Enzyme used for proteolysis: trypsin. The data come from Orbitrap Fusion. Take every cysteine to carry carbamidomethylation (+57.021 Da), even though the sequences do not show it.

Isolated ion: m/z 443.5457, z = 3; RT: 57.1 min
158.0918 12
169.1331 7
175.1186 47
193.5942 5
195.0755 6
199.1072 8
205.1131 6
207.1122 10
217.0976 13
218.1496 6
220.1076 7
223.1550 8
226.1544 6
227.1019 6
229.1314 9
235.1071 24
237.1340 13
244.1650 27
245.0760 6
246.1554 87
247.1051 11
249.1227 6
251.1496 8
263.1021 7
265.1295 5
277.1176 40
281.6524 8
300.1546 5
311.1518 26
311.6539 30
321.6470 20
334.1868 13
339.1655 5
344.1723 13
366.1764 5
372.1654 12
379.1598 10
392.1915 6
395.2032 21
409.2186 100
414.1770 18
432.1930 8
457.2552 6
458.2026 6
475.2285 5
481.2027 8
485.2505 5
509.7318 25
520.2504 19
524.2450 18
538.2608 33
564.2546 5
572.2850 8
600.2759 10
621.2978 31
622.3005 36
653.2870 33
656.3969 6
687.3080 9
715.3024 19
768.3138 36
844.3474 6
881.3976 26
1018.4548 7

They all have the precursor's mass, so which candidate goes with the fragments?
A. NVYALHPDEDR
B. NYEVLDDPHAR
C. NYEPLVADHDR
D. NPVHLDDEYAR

D; NPVHLDDEYAR. Counting the matched b and y ions gives 4 for A, 2 for B, 2 for C and 10 for D.

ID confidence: near certain
Fragment matches:
y1 175.1186
y2 246.1554
y3 409.2186
y3(2+) 205.1131
y4 538.2608
y5 653.2870
y6 768.3138
y7 881.3976
y8 1018.4548
y8(2+) 509.7318
y1-NH3 158.0918
y2-NH3 229.1314
y3-NH3 392.1915
y4-H2O 520.2504
y7-H2O(2+) 432.1930
b2-NH3 195.0755
internal YA-CO 207.1122
internal HL-CO 223.1550
internal YA 235.1071
internal VH 237.1340
internal DE 245.0760
internal HL 251.1496
internal PVH 334.1868
internal HLD 366.1764
internal HLDD 481.2027